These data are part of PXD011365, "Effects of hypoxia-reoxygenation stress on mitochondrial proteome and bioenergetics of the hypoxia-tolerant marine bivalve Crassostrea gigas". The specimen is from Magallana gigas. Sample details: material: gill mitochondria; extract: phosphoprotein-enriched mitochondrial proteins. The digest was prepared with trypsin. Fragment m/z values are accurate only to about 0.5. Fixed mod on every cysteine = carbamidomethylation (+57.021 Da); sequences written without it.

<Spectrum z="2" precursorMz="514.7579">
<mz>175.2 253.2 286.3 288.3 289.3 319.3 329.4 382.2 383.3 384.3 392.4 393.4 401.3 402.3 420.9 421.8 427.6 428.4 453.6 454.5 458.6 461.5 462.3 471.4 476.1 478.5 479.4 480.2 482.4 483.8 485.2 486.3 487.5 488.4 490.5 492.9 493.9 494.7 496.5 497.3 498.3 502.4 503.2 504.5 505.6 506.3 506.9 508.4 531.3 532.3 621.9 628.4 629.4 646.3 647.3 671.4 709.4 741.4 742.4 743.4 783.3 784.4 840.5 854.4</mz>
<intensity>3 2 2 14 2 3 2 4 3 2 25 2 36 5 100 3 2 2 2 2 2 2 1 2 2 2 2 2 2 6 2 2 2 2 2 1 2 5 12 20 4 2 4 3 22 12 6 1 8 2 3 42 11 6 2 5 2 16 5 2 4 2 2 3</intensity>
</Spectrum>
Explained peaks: y1 +R = 175.2 | y2 +L = 288.3 | y4 +NE = 531.3 | y5 +P = 628.4 | b3 +RED = 401.3 | b4 +P = 498.3 | b6 +NE = 741.4 | b4-H2O = 480.2 | p-H2O^2 = 505.6 | b3 13C = 402.3 | y4 13C = 532.3 | y5 13C = 629.4 | b6 13C = 742.4
Peptide candidates:
1. REDPNELR (prob. 0.99)
Molecular formula: C41H69N15O16 | Calculated mass: 1027.5047 Da | Precursor error: -3.3 ppm | Neutral mass: 1027.501 Da | Stretches of unproven order: R1-D3, N5-E6